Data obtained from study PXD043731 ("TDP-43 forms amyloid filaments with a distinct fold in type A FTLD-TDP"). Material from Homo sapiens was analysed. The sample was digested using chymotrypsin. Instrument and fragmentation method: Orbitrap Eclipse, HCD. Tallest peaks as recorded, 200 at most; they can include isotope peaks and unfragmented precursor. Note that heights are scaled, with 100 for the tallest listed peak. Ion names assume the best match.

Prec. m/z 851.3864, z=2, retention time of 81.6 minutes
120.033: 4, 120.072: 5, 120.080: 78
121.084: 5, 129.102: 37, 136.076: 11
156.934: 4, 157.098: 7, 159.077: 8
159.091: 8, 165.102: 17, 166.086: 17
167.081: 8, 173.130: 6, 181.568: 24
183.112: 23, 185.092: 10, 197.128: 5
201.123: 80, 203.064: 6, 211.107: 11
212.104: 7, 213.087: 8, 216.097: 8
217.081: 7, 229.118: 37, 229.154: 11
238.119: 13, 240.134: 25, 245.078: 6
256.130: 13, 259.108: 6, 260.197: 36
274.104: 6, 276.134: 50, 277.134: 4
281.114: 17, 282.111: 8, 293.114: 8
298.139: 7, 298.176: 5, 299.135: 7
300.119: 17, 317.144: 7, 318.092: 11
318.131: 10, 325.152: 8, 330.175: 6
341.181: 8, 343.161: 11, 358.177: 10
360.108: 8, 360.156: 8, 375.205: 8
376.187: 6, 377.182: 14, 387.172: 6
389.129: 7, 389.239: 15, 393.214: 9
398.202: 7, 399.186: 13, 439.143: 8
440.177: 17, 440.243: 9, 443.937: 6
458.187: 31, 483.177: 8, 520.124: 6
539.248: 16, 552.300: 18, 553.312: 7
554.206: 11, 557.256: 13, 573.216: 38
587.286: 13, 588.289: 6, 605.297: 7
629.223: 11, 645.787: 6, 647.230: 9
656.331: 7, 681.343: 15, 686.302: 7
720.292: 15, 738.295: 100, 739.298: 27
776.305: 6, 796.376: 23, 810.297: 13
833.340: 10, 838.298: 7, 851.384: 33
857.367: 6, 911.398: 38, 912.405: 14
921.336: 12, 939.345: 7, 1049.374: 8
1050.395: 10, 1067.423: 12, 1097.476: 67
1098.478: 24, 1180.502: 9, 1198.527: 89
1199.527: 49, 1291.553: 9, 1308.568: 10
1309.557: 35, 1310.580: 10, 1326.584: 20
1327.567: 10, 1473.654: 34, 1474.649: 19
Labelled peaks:
260.197 → y2 +KL
389.239 → y3 +E
552.300 → y4 +Y
681.343 → y5 +E
796.376 → y6 +D
911.398 → y7 +D
1097.476 → y8 +W
1198.527 → y9 +T
1326.584 → y10 +Q
1473.654 → y11 +F
229.118 → b2 +EV
376.187 → b3 +F
605.297 → b5 +QT
1308.568 → y10-H2O
1309.557 → y10-NH3
211.107 → b2-H2O
358.177 → b3-H2O
587.286 → b5-H2O
201.123 → a2
851.384 → precursor(2+)
217.081 → int. DE-CO
245.078 → int. DE
276.134 → int. FQ
293.114 → int. EY
375.205 → int. VFQ
377.182 → int. FQT
120.080 → immonium F
136.076 → immonium Y
159.091 → immonium W
121.084 → immonium F M+1
588.289 → b5-H2O M+1
912.405 → y7 M+1
1098.478 → y8 M+1
1199.527 → y9 M+1
1474.649 → y11 M+1
Candidates, best first:
  EVFQTWDDEYEKL - 0.99
Monoisotopic mass: 1700.7570 Da; Error: +0.7 ppm; Explained intensity: 49%; Bond coverage: 10 of 12; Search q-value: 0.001; Protein match: Cytoplasmic dynein 1 heavy chain 1 (DYNC1H1, Q14204); Position in protein: 418-430; Species: Homo sapiens